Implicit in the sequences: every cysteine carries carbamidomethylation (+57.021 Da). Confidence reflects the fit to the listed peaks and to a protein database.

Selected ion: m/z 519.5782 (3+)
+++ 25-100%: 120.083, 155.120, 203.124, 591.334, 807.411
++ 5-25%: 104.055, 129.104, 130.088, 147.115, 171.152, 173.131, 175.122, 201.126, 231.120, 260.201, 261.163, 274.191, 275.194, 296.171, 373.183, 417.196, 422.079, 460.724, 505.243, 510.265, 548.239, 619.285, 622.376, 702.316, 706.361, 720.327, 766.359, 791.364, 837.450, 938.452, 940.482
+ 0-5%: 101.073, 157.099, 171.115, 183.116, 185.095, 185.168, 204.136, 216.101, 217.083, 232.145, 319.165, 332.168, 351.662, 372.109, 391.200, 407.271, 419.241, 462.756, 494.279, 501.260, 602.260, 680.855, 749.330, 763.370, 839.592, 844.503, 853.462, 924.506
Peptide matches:
  RMEMATAFNNSER, almost certain
Modified residues: none
Chemical formula: C62H101N21O22S2
Monoisotopic mass: 1555.6871 Da
Precursor mass error: +16.4 ppm
Intensity explained: 20%
Precursor neutral mass: 1555.713 Da
Residues whose order the peaks leave open: R1-E3, A5-T6, S11-E12
Fragment annotation: 175.12 y1; 391.20 y3; 505.24 y4; 619.29 y5; 766.36 y6; 417.20 b3; 548.24 b4; 720.33 b6; 791.36 b7; 602.26 y5-NH3; 749.33 y6-NH3; 702.32 b6-H2O; 351.66 b6-H2O 2+; 763.37 a7; 104.06 imm(M); 120.08 imm(F)
Probably co-isolated: VMTDPYVGR, charge 2, m/z 519.27; its peaks: 231.12 b2; 232.15 y2; 332.17 b3; 494.28 y4; 591.33 y5; 706.36 y6; 807.41 y7; 938.45 y8

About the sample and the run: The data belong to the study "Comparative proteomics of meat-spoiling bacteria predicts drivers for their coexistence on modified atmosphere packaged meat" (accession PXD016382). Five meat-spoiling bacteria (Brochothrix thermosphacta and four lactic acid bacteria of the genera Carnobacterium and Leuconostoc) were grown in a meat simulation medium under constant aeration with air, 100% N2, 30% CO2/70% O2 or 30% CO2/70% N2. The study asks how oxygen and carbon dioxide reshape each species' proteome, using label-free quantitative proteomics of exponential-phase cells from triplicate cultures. The sample: material: bacterial cells; medium: meat simulation medium; time: exponential growth phase. Digestion enzyme: trypsin. Instrument: Q Exactive HF-X, HCD.